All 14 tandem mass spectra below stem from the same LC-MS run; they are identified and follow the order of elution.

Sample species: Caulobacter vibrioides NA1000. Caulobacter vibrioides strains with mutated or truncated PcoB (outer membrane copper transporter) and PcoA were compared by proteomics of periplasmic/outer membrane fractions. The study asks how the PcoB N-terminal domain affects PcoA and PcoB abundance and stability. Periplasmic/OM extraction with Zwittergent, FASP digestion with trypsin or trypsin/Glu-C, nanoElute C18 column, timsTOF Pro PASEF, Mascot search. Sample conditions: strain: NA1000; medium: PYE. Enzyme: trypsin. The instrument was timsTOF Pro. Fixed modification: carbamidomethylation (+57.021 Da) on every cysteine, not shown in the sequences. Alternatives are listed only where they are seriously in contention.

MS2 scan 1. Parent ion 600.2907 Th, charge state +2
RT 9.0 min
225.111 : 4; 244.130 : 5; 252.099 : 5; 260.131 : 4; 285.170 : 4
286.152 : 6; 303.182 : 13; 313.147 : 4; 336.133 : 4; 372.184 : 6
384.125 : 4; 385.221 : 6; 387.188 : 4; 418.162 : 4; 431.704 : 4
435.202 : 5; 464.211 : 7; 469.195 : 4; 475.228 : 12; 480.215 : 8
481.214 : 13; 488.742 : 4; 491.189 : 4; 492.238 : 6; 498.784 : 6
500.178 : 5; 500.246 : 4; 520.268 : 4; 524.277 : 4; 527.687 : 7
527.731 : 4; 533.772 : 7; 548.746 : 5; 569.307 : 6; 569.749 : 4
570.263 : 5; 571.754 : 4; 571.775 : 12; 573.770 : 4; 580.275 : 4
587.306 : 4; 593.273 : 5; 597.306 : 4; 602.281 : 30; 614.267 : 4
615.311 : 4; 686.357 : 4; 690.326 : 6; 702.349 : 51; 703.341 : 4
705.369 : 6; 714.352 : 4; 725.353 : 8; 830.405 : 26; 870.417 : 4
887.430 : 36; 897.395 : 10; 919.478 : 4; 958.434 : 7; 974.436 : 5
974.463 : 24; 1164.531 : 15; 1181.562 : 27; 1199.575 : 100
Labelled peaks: 286.152 = y2-NH3 | 303.182 = y2 | 313.147 = b4 | 372.184 = internal SGQV | 475.228 = y4 | 480.215 = b6-H2O | 571.775 = y11^2+ | 580.275 = b7-NH3 | 597.306 = b7 | 702.349 = y6 | 725.353 = b8 | 830.405 = y7 | 870.417 = y8-NH3 | 887.430 = y8 | 897.395 = b10 | 974.463 = y9 | 1199.575 = p
Suggested sequence: GPASGQVQGDQR
Reliability: very strong
Also possible: none close
Theoretical neutral mass: 1198.5691 Da
Share of listed intensity explained: 53%
Backbone bonds with an ion: 8 of 11
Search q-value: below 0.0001
Protein: LytT-family transcriptional regulator (CCNA_01682, A0A0H3C8N8)
Neutral mass: 1198.567 Da

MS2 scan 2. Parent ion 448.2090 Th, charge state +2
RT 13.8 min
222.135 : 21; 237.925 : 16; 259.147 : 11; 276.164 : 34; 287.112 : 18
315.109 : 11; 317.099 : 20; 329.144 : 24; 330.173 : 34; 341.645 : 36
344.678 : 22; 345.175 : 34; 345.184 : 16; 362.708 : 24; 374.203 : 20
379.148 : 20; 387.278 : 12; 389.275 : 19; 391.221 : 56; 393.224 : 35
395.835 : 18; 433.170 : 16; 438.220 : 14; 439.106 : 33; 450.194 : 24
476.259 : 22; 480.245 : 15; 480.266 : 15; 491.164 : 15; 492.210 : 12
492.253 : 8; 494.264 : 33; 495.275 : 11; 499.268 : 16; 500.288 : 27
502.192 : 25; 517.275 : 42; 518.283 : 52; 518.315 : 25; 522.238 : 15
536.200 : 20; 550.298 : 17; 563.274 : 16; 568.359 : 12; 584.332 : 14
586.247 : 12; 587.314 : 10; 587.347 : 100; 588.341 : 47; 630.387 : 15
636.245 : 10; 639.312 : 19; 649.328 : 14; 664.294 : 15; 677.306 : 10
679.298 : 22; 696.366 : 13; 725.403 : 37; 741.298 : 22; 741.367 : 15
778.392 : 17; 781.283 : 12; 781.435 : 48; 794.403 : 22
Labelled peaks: 276.164 = y2 | 345.184 = y3-H2O | 379.148 = b3 | 499.268 = y5-H2O | 517.275 = y5 | 677.306 = y6
Suggested sequence: AFCPGSTR
Reliability: strong
Also possible: none close
Theoretical neutral mass: 894.4018 Da
Share of listed intensity explained: 9%
Backbone bonds with an ion: 3 of 7
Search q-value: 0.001
Protein: Uncharacterized protein (CCNA_00038, A0A0H3C3M3)
Neutral mass: 894.403 Da

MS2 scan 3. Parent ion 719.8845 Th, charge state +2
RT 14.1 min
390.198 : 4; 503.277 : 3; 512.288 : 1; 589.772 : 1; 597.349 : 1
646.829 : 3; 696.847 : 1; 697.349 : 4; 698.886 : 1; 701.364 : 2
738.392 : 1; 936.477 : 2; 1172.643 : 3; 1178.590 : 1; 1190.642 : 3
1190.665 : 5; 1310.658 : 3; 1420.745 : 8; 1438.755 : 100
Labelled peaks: 390.198 = y4 | 503.277 = y5 | 646.829 = b12^2+ | 936.477 = b8 | 1172.643 = y11-H2O | 1178.590 = b10 | 1190.665 = y11 | 1438.755 = p
Suggested sequence: (pyro)-QHPTVRPHLEGGK
Reliability: strong
Also possible: none close
Theoretical neutral mass: 1437.7477 Da
Share of listed intensity explained: 82%
Backbone bonds with an ion: 5 of 12
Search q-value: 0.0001
Protein: Electron transfer flavoprotein-ubiquinone oxidoreductase (fzeA, A0A0H3C7Z9)
Neutral mass: 1437.754 Da

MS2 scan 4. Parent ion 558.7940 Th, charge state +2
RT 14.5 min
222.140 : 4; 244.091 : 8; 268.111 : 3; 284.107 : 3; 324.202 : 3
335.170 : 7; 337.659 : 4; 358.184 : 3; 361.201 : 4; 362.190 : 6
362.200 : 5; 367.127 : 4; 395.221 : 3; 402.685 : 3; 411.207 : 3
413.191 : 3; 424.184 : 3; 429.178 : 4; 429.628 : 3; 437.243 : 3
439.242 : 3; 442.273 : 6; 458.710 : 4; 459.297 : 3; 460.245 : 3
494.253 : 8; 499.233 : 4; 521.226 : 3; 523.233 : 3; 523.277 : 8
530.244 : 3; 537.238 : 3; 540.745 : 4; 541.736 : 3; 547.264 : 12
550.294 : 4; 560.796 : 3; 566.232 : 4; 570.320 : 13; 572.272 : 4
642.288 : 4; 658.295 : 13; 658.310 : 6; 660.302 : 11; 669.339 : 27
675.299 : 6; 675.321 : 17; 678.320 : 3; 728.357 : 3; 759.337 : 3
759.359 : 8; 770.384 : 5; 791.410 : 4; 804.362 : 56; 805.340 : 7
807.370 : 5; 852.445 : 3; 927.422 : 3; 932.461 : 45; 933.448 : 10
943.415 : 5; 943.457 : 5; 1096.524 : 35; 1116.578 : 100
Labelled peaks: 361.201 = y2 | 402.685 = y6^2+ | 442.273 = b4 | 523.277 = y8^2+ | 530.244 = y4-NH3 | 547.264 = y4 | 570.320 = b5 | 658.295 = y5-NH3 | 675.321 = y5 | 804.362 = y6 | 932.461 = y7 | 1116.578 = p
Suggested sequence: ALKEQGEWR
Reliability: very strong
Also possible: none close
Theoretical neutral mass: 1115.5724 Da
Share of listed intensity explained: 50%
Backbone bonds with an ion: 6 of 8
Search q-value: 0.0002
Protein: Cytochrome c-type biogenesis protein CcmE (ccmE, B8H1L5)
Neutral mass: 1115.573 Da

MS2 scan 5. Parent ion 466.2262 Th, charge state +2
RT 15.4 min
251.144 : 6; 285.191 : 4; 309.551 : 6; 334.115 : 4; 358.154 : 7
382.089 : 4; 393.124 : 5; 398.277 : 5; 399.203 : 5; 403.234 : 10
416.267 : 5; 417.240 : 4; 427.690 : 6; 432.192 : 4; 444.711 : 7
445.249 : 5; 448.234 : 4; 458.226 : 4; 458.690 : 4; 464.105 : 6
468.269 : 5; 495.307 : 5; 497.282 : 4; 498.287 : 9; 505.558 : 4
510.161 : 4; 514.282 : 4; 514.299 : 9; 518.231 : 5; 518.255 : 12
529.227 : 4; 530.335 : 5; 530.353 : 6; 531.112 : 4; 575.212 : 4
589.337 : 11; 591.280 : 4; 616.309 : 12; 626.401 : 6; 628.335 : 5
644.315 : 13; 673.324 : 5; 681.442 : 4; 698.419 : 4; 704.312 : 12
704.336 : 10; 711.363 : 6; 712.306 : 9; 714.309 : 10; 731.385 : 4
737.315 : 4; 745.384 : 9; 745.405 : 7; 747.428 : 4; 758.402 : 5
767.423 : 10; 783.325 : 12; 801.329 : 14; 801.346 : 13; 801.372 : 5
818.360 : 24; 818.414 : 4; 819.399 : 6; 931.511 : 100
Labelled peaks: 403.234 = y3 | 518.255 = y4 | 529.227 = b5 | 704.312 = y6 | 801.329 = y7-NH3 | 818.360 = y7
Suggested sequence: LNGEDLDR
Reliability: strong
Also possible: none close
Theoretical neutral mass: 930.4407 Da
Share of listed intensity explained: 15%
Backbone bonds with an ion: 4 of 7
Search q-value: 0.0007
Protein: Transcriptional regulator vanR (vanR, A0A0H3C9V9)
Neutral mass: 930.438 Da

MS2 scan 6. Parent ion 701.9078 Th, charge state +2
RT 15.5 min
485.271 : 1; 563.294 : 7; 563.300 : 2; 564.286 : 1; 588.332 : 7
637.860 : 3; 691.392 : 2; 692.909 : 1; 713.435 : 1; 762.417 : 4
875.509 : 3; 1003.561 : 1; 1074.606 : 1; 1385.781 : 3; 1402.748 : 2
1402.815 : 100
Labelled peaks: 563.294 = y5 | 588.332 = y11^2+ | 637.860 = y12^2+ | 691.392 = y6 | 692.909 = p-H2O^2+ | 762.417 = y7 | 875.509 = y8 | 1003.561 = y9 | 1074.606 = y10 | 1402.815 = p
Suggested sequence: KVTAQLAKPYAGR
Reliability: very strong
Also possible: none close
Theoretical neutral mass: 1401.8092 Da
Share of listed intensity explained: 93%
Backbone bonds with an ion: 8 of 12
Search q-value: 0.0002
Protein: ATP synthase gamma chain (atpG, B8H5I1)
Neutral mass: 1401.801 Da

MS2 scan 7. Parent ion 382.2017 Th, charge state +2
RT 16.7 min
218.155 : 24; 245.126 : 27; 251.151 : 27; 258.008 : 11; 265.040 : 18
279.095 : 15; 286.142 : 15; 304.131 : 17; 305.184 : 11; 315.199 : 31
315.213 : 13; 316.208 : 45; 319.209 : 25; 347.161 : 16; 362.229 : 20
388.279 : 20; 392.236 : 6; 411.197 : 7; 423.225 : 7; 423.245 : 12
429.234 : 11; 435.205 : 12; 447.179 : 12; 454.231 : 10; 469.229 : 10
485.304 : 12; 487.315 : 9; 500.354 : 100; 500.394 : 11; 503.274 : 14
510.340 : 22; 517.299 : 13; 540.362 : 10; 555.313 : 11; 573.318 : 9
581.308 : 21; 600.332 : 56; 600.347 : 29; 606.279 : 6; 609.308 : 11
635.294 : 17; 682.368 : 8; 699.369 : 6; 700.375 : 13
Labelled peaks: 279.095 = b2 | 315.199 = y3 | 485.304 = y5 | 600.332 = y6
Suggested sequence: YDGLPAK
Reliability: strong
Also possible: none close
Theoretical neutral mass: 762.3912 Da
Share of listed intensity explained: 14%
Backbone bonds with an ion: 3 of 6
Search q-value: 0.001
Protein: ATP phosphoribosyltransferase regulatory subunit (CCNA_03627, A0A0H3CDV1)
Neutral mass: 762.389 Da

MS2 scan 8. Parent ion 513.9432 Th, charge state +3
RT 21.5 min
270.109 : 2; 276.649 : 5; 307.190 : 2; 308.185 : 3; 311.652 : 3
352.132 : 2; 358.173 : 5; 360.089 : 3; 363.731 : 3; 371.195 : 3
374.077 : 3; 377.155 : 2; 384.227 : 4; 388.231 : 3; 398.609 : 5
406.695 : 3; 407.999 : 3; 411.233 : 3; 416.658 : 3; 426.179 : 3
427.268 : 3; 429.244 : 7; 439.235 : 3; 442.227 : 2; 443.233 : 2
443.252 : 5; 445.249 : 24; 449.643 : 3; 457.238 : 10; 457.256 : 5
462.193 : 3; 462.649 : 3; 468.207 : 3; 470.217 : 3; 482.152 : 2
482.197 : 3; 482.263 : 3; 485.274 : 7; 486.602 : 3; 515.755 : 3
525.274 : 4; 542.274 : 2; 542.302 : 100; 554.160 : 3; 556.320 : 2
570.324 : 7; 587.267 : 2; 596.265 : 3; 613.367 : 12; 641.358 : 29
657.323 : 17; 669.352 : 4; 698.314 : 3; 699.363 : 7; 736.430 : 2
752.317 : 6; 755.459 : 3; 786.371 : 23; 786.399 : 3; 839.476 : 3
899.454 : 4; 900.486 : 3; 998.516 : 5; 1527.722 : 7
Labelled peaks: 270.109 = internal DPG | 358.173 = internal KGDG | 388.231 = y3 | 445.249 = y4 | 485.274 = b5 | 525.274 = b6-NH3 | 542.302 = b6 | 613.367 = a7 | 641.358 = b7 | 657.323 = y6 | 669.352 = y13-H2O^2+ | 736.430 = b8-H2O | 786.371 = y7 | 899.454 = y8 | 998.516 = b10
Suggested sequence: AIKGDGVIEDPGVNR
Reliability: very strong
Also possible: none close
Theoretical neutral mass: 1538.8053 Da
Share of listed intensity explained: 58%
Backbone bonds with an ion: 8 of 14
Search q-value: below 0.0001
Protein: Outer membrane lipoprotein Blc (CCNA_03011, A0A0H3CC38)
Neutral mass: 1538.808 Da

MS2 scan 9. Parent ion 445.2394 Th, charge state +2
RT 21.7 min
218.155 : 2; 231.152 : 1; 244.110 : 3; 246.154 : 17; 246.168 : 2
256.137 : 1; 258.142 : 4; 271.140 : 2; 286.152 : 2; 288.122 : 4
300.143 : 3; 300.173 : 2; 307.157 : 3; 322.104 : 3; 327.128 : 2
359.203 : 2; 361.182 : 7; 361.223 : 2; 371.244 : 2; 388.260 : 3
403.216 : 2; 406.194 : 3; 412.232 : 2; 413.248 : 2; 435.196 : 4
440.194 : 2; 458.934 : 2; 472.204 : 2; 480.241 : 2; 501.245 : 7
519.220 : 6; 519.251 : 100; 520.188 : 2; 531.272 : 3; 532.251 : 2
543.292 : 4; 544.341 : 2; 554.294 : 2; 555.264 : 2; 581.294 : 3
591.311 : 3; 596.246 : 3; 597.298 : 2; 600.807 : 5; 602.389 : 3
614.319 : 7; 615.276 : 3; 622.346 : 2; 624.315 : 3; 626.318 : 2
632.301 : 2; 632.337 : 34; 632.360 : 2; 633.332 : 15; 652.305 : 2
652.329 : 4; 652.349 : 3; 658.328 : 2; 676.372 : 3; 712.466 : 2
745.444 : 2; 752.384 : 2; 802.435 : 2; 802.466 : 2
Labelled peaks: 246.154 = y2 | 258.142 = b3 | 361.182 = y3 | 501.245 = y5-H2O | 519.251 = y5 | 614.319 = y6-H2O | 626.318 = b7-H2O | 632.337 = y6 | 802.435 = y8
Suggested sequence: SGLLGTDAR
Reliability: very strong
Also possible: none close
Theoretical neutral mass: 888.4665 Da
Share of listed intensity explained: 55%
Backbone bonds with an ion: 5 of 8
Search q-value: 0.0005
Protein: Hot dog superfamily thioesterase (CCNA_00361, A0A0H3C3E4)
Neutral mass: 888.464 Da

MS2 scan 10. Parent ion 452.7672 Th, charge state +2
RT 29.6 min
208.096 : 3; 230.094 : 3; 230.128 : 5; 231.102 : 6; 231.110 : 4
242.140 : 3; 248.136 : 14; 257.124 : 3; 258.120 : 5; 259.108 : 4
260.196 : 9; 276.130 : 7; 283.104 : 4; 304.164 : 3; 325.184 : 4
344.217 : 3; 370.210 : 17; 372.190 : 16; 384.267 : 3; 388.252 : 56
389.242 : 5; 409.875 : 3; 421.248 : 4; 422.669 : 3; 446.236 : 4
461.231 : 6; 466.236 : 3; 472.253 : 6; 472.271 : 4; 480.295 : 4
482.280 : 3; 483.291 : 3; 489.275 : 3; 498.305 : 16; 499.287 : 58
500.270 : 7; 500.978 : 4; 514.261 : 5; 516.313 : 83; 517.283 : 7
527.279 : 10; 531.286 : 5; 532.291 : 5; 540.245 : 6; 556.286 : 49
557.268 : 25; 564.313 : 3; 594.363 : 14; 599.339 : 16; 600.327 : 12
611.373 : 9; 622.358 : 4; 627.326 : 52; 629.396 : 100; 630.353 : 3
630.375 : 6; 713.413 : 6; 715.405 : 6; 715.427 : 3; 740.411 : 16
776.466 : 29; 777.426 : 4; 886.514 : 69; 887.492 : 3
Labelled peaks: 248.136 = a2 | 257.124 = internal QGA | 258.120 = b2-H2O | 259.108 = b2-NH3 | 260.196 = y2 | 276.130 = b2 | 370.210 = internal LQGA | 372.190 = b3-NH3 | 388.252 = y4 | 446.236 = internal FLQG | 499.287 = y5-NH3 | 516.313 = y5 | 517.283 = b4 | 556.286 = b5-H2O | 557.268 = b5-NH3 | 627.326 = b6-H2O | 629.396 = y6 | 740.411 = b7-H2O | 776.466 = y7
Suggested sequence: QFLQGALK
Reliability: very strong
Also possible: none close
Theoretical neutral mass: 903.5178 Da
Share of listed intensity explained: 65%
Backbone bonds with an ion: 5 of 7
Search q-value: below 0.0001
Protein: Prolyl 4-hydroxylase, alpha subunit (CCNA_02912, A0A0H3CBT9)
Neutral mass: 903.520 Da

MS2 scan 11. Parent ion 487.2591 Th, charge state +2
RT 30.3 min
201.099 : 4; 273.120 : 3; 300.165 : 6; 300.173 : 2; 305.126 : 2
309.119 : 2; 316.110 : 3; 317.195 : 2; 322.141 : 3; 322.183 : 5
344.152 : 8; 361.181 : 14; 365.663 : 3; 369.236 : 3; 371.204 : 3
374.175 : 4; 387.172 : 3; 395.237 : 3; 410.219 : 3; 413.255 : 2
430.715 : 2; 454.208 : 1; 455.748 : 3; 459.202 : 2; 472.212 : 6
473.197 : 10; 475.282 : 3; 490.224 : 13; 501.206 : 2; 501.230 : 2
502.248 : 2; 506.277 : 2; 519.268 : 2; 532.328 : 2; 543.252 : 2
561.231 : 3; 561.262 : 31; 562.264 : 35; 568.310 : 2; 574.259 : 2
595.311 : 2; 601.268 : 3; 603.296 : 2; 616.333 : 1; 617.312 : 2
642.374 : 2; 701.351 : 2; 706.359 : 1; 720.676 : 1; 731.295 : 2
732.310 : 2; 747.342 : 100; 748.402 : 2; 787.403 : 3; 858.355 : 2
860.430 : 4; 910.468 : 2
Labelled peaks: 273.120 = y2-NH3 | 344.152 = y3-NH3 | 361.181 = y3 | 365.663 = y6-NH3^2+ | 374.175 = y6^2+ | 395.237 = b3-H2O | 413.255 = b3 | 430.715 = y7^2+ | 472.212 = y4-H2O | 473.197 = y4-NH3 | 490.224 = y4 | 543.252 = y5-H2O | 561.262 = y5 | 747.342 = y6 | 860.430 = y7
Suggested sequence: LIWAEADR
Reliability: very strong
Also possible: none close
Theoretical neutral mass: 972.5029 Da
Share of listed intensity explained: 61%
Backbone bonds with an ion: 5 of 7
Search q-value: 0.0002
Protein: Peptidase, M16 family (CCNA_03699, A0A0H3CC94)
Neutral mass: 972.504 Da

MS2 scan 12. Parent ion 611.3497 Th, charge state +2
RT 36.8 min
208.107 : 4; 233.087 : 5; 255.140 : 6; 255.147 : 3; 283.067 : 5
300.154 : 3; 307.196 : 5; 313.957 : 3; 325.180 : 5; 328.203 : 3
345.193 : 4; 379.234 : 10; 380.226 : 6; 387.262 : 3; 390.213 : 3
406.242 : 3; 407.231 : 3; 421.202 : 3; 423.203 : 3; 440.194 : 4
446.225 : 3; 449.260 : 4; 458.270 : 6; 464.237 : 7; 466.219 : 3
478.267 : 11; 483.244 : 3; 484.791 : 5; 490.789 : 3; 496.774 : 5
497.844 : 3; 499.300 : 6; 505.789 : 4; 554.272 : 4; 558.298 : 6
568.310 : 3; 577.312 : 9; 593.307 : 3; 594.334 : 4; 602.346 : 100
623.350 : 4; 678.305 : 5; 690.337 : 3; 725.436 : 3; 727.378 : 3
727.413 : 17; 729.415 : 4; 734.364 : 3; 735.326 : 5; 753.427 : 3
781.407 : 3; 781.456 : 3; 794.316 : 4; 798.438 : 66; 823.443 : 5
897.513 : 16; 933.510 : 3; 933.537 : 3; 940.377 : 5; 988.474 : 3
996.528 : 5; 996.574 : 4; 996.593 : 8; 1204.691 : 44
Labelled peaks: 208.107 = b2-H2O | 255.147 = y2-NH3 | 300.154 = internal ADL | 406.242 = b4-H2O | 407.231 = b4-NH3 | 449.260 = y8^2+ | 478.267 = b5-NH3 | 499.300 = y4 | 602.346 = p-H2O^2+ | 727.413 = y6 | 781.407 = y7-NH3 | 798.438 = y7 | 897.513 = y8 | 933.510 = b9-NH3 | 996.593 = y9
Suggested sequence: QPVVADLNLPR
Reliability: very strong
Also possible: none close
Theoretical neutral mass: 1220.6877 Da
Share of listed intensity explained: 50%
Backbone bonds with an ion: 5 of 10
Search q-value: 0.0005
Protein: Alpha2 macroglobulin domain-containing extracellular protein (CCNA_03686, A0A0H3CDR9)
Neutral mass: 1220.685 Da

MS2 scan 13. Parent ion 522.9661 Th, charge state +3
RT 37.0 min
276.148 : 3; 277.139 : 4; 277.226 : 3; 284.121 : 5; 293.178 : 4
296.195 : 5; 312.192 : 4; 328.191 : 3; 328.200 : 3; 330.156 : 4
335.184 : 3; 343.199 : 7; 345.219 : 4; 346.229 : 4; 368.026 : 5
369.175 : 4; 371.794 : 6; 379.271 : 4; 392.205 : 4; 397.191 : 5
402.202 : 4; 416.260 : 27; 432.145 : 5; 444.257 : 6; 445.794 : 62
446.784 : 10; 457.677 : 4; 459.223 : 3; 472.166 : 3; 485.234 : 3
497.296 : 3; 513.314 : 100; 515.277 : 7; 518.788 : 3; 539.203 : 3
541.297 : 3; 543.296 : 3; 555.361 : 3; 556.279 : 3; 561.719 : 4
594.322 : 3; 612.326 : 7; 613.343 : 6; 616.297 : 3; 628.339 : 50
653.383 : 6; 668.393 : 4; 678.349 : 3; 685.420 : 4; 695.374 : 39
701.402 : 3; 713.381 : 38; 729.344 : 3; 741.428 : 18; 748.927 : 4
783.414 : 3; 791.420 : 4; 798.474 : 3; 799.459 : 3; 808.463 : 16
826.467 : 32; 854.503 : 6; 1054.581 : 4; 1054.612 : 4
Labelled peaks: 284.121 = internal DPA | 312.192 = internal PIT | 328.200 = y3-NH3 | 345.219 = y3 | 402.202 = b4 | 416.260 = y4 | 513.314 = y5 | 518.788 = b10-H2O^2+ | 594.322 = b6-H2O | 612.326 = b6 | 628.339 = y6 | 653.383 = internal PITIID | 695.374 = b7-H2O | 713.381 = b7 | 741.428 = y7 | 798.474 = a8 | 808.463 = b8-H2O | 826.467 = b8 | 854.503 = y8 | 1054.581 = b10
Suggested sequence: ASDKPITIIDPALGR
Reliability: very strong
Also possible: none close
Theoretical neutral mass: 1565.8777 Da
Share of listed intensity explained: 61%
Backbone bonds with an ion: 8 of 14
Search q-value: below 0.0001
Protein: FecR family protein (CCNA_01188, A0A0H3C6Q0)
Neutral mass: 1565.876 Da

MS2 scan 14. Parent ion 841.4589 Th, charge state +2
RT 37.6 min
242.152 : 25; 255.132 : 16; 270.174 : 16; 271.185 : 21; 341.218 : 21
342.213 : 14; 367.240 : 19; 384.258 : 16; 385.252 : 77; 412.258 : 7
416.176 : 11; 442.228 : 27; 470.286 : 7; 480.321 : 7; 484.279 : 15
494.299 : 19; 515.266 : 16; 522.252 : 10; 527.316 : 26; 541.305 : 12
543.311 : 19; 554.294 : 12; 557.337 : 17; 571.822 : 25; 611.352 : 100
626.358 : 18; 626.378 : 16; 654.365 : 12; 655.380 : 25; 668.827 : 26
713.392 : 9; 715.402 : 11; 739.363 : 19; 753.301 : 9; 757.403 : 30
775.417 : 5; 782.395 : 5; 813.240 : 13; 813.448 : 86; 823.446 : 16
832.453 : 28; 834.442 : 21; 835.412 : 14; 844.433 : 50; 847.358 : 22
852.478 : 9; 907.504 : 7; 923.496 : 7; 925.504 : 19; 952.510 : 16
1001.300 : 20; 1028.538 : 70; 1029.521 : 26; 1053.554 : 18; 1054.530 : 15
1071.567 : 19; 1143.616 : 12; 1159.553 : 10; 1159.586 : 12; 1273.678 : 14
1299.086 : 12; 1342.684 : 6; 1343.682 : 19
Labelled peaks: 242.152 = internal VAA | 341.218 = b4 | 384.258 = a5 | 385.252 = y3 | 412.258 = b5 | 541.305 = b6 | 611.352 = y5 | 813.448 = y7 | 832.453 = p-H2O^2+ | 923.496 = y8-H2O | 952.510 = b10-H2O | 1028.538 = y9 | 1053.554 = b11-H2O | 1054.530 = b11-NH3 | 1071.567 = b11
Suggested sequence: GLVAAELSQTTPEPIR
Reliability: strong
Also possible: none close
Theoretical neutral mass: 1680.9046 Da
Share of listed intensity explained: 40%
Backbone bonds with an ion: 7 of 15
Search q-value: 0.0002
Protein: Cytosolic protein (CCNA_01219, A0A0H3C6T2)
Neutral mass: 1680.903 Da